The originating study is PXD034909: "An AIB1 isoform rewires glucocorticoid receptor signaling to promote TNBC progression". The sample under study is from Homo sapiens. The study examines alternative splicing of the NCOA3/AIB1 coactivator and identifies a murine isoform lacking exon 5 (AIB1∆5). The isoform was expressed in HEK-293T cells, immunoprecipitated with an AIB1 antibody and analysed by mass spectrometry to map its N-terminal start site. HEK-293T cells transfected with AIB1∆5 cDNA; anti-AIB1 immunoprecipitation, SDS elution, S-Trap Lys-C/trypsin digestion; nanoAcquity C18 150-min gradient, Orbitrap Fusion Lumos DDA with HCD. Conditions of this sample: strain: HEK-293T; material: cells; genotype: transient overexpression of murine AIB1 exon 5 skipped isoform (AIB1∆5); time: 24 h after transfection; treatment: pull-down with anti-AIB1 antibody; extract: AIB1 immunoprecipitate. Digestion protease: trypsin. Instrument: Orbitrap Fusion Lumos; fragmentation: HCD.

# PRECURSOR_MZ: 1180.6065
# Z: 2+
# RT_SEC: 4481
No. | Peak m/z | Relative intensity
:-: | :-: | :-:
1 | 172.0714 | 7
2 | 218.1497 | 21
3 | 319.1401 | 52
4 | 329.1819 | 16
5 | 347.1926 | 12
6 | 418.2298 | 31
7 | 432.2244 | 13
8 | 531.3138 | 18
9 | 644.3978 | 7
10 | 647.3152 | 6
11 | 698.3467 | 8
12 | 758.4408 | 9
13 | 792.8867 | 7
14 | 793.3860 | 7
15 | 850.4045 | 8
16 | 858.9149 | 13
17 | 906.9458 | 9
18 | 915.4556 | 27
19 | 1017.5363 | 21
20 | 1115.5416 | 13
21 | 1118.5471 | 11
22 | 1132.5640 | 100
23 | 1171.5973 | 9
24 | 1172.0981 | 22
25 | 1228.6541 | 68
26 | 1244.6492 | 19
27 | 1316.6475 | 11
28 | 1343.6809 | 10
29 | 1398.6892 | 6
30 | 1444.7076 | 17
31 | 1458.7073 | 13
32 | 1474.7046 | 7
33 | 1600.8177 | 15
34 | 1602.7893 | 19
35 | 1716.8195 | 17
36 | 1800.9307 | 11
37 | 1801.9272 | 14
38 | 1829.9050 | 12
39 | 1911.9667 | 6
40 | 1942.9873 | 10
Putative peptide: NGFIQSLK(+14.02)DDPSQSANLLAEAK
Est. probability: 0.90
Elemental formula: C102H166N28O36
Calculated mass: 2359.2020 Da
Intensity explained: 93%
Cleavages seen: 17 of 21
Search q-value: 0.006
Protein match: Immunoglobulin G-binding protein A (spa, P38507)
Precursor neutral mass: 2359.198 Da
Residues the ladder does not order: N1-G2, P11-S12, S14-A15, A21-K22
Marked peaks: y2+ +AK 218.1497 | y3+ +E 347.1926 | y4+ +A 418.2298 | y5+ +L 531.3138 | y6+ +L 644.3978 | y7+ +N 758.4408 | y12+ 1228.6541 | y13+ +D 1343.6809 | y14+ +D 1458.7073 | y15+ +K(+14.02) 1600.8177 | y17+ +SL 1800.9307 | b2+ +NG 172.0714 | b3+ +F 319.1401 | b4+ +I 432.2244 | b6+ +QS 647.3152 | b9+ +LK(+14.02)D 1017.5363 | b10+ +D 1132.5640 | b12+ +PS 1316.6475 | b13+ +Q 1444.7076 | b15+ +SA 1602.7893 | b16+ +N 1716.8195 | b16++ 858.9149 | b17+ +L 1829.9050 | b17++ 915.4556 | b18+ +L 1942.9873 | y3-H2O+ 329.1819 | y18-NH3+ 1911.9667 | b10-NH3+ 1115.5416 | b15-H2O++ 792.8867 | b15-NH3++ 793.3860 | b16-NH3++ 850.4045 | b17-NH3++ 906.9458 | precursor-H2O++ 1171.5973 | precursor-NH3++ 1172.0981 | y17+ isotope 1801.9272